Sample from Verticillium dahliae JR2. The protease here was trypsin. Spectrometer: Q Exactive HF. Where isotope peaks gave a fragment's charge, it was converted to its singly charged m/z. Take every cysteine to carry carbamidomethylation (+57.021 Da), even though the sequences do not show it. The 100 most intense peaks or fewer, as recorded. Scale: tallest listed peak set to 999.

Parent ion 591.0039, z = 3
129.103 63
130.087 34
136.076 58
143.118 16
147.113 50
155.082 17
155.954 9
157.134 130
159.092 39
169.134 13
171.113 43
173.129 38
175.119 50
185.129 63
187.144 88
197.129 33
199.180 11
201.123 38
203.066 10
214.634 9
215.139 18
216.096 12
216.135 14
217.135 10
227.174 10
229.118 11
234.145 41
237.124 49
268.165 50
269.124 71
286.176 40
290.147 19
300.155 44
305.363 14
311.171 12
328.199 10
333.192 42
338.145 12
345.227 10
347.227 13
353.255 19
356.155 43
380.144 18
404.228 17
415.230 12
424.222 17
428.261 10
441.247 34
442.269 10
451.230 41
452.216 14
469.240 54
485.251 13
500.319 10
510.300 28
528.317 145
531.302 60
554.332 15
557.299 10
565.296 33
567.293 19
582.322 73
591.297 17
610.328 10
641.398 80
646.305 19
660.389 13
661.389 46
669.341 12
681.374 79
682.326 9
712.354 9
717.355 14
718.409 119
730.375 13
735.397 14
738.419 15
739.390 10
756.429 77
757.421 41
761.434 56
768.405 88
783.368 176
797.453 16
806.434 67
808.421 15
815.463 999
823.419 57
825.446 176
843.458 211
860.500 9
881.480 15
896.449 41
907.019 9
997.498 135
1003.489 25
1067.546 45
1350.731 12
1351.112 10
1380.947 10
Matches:
  KAQSLIDSLPGNSLLSK (99%)
Modified residues: none
Formula: C77H135N21O26
Theoretical neutral mass: 1769.9887 Da
Intensity explained: 55%
Backbone bonds with an ion: 12 of 16
Protein's organism: Verticillium dahliae
Stretches of unproven order: K1-Q3, N12-L14
What each peak is:
y8: 815.463
b8: 843.458
b8-H2O: 825.446
b5: 528.317
y7: 718.409
b6: 641.398
b7: 756.429
internal PGNSLL: 582.322
internal PGN: 269.124
y1-H2O: 129.103
internal PGNSL: 469.240
y1: 147.113
internal LPG: 268.165
y6: 661.389
internal PGNS: 356.155
y2: 234.145
internal SL-CO: 173.129
internal SL: 201.123
y1-NH3: 130.087
b5-H2O: 510.300
internal PG: 155.082
y8-H2O: 797.453
b7-H2O: 738.419
y2-H2O: 216.135
y3: 347.227
internal QS: 216.096
b3-NH3: 311.171
b4: 415.230
internal LI-CO: 199.180
internal ID: 229.118
a5: 500.319
internal LI: 227.174
internal DS: 203.066
b3: 328.199
internal QSLI: 442.269
y11-NH3++: 557.299